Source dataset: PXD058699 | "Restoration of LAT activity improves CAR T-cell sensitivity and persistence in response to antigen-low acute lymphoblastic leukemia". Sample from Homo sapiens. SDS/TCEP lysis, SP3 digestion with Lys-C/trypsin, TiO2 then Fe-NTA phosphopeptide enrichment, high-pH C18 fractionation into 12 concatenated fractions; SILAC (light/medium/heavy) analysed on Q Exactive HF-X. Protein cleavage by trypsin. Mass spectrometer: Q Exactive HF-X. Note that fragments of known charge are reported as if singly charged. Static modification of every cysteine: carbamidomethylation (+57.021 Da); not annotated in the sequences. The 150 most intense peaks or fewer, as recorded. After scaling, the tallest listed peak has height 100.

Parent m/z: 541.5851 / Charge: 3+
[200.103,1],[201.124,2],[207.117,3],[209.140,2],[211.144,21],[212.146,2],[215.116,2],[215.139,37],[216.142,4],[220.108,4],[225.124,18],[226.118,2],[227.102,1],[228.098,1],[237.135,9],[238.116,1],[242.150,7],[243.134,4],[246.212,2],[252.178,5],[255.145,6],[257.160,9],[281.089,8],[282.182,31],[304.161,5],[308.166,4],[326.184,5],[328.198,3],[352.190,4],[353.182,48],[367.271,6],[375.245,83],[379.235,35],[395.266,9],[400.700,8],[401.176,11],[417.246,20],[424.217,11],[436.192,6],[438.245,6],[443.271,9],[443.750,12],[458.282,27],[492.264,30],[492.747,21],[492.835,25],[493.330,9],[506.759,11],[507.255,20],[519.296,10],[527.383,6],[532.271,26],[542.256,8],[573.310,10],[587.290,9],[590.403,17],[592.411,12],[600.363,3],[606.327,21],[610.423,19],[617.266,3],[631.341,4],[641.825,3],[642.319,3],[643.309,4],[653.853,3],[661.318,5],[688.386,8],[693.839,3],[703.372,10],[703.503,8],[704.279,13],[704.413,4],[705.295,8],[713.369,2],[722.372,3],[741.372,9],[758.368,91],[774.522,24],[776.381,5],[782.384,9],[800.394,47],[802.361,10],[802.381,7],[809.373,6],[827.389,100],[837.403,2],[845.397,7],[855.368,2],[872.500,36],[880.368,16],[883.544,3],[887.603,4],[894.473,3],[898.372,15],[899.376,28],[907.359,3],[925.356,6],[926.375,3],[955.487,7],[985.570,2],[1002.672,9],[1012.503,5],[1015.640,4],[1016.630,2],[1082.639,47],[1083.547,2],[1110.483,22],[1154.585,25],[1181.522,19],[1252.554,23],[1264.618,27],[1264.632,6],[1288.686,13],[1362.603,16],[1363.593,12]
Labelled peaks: 200.10 = AAG internal, 215.14 = a2, 216.14 = a2 iso1, 225.12 = b2-H2O, 243.13 = b2, 257.16 = AGK internal, 304.16 = y2, 328.20 = AAGK internal, 353.18 = b3-H2O, 417.25 = y3, 424.22 = b4-H2O, 506.76 = y9-H3PO4^2+, 532.27 = y4, 641.83 = y12-H3PO4^2+, 643.31 = y5-H2O, 661.32 = y5, 758.37 = y6, 827.39 = y7-H3PO4, 907.36 = y7-H2O, 955.49 = y8-H3PO4, 1012.50 = y9-H3PO4, 1083.55 = y10-H3PO4, 1110.48 = y9, 1154.59 = y11-H3PO4, 1181.52 = y10, 1252.55 = y11, 1362.60 = y12-H2O
Shortlist:
  ELQAAGKS(ph)PEDLER - 0.99
Mods: phosphorylation on S8; Molecular formula: C64H108N19O28P; Precursor mass error: -0.9 ppm; Bonds covered: 9 of 13; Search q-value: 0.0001; Neutral mass: 1621.733 Da